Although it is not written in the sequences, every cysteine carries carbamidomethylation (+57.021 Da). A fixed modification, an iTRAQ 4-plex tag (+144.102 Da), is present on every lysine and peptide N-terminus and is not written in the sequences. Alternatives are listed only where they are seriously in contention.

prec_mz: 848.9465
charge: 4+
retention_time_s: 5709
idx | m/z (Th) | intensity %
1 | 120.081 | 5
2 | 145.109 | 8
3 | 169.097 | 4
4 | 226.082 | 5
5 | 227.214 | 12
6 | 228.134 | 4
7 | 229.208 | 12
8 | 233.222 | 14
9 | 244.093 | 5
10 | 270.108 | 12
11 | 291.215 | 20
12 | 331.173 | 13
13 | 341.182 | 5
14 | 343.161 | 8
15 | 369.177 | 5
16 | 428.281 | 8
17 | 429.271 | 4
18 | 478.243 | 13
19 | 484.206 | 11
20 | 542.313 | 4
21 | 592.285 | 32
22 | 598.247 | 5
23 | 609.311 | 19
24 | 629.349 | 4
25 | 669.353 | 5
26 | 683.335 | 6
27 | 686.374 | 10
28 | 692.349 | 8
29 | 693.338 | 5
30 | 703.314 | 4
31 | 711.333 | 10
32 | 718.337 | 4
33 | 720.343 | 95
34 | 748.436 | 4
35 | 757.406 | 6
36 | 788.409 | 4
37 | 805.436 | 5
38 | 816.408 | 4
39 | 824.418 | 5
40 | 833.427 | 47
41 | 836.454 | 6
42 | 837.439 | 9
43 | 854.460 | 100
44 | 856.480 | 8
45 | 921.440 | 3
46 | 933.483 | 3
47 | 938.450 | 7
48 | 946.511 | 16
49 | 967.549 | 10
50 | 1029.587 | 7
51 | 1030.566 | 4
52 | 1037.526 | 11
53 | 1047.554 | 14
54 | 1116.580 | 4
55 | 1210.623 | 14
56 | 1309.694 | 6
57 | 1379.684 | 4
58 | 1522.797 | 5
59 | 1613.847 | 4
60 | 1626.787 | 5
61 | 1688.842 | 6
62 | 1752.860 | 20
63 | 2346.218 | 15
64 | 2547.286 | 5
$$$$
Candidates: {"ADFNQILTPGDVDGGIINVVNEIPAGSNHK": "firm"}
Modified residues: only the fixed ones | Molecular formula: C143[13C]6H238N40[15N]2O48 | Precursor error: -1.4 ppm | Bond coverage: 17 of 29 | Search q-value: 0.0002 | Protein match: Inorganic pyrophosphatase (ppa, A0A1D3IZ32) | Protein positions: 2-31 | Measured neutral mass: 3391.757 Da
Assigned peaks: 291.215 = y1, 542.313 = y3, 629.349 = y4, 686.374 = y5, 757.406 = y6, 854.460 = y7, 967.549 = y8, 1210.623 = y10, 1309.694 = y11, 1522.797 = y13, 2346.218 = y22, 331.173 = b2, 478.243 = b3, 592.285 = b4, 720.343 = b5, 833.427 = b6, 946.511 = b7, 1047.554 = b8, 836.454 = y7-H2O, 837.439 = y7-NH3, 1116.580 = y21-NH3^2, 703.314 = b5-NH3, 816.408 = b6-NH3, 1626.787 = b15-H2O, 692.349 = a5, 805.436 = a6, 169.097 = int. PA, 226.082 = int. NE-H2O, 228.134 = int. IN, 244.093 = int. NE, 270.108 = int. PGD, 343.161 = int. VNE, 369.177 = int. PGDV, 484.206 = int. PGDVD, 120.081 = imm. F, 145.109 = cleaved tag

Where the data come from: The sample analysed here came from Neisseria gonorrhoeae. The study compares the whole-cell proteomes of three extended-spectrum cephalosporin-resistant Neisseria gonorrhoeae clinical isolates with the susceptible reference strain ATCC 49226 to explore resistance mechanisms. All four strains were labelled with iTRAQ 4plex, mixed, and fractionated by high-pH reversed-phase chromatography before low-pH nano-LC-MS/MS. Sample details: material: cells; medium: GC agar; time: 20 h growth; extract: whole-cell lysate, tryptic peptides; itraq channels: reference strain ATCC 49226 (114) and three cephalosporin-resistant clinical isolates (115, 116, 117). The protein sample was treated with trypsin for digestion. Measurements were performed with Q Exactive as the instrument.